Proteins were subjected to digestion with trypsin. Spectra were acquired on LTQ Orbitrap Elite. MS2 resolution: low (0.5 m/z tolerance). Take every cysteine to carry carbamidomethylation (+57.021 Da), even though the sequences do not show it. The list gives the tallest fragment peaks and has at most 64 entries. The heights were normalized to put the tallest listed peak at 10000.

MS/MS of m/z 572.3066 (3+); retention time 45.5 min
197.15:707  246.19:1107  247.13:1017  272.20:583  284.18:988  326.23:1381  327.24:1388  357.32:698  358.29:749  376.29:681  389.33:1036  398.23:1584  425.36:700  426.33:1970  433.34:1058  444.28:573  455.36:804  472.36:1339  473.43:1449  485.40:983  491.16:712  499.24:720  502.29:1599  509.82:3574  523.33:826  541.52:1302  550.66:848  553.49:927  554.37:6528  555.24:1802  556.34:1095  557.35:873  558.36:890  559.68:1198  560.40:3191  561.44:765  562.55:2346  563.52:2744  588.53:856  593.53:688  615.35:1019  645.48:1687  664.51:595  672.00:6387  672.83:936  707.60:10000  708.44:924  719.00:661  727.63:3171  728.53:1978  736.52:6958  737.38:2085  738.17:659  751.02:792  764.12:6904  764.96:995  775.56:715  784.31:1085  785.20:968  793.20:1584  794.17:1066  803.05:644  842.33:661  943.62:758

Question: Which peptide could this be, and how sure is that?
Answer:
1) STIAWYQHLLAQQR (0.99)

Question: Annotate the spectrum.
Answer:
284.18: b3-H2O
433.34: y7²⁺
485.40: b8-H2O²⁺ or y4-NH3
502.29: y4
509.82: y12³⁺
615.35: y5
672.00: y10²⁺
707.60: y11²⁺
764.12: y12²⁺

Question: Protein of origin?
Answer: Uncharacterized protein (Tb07.27M11.920, Q57WP3), residues 951 to 964.

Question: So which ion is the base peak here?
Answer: Ion y11²⁺ is the peak at m/z 707.60: the last 11 residues (AWYQHLLAQQR), charge 2+.

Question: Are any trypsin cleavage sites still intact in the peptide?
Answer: There are none.

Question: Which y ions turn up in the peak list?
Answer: y4, y5, y7, y10, y11 and y12.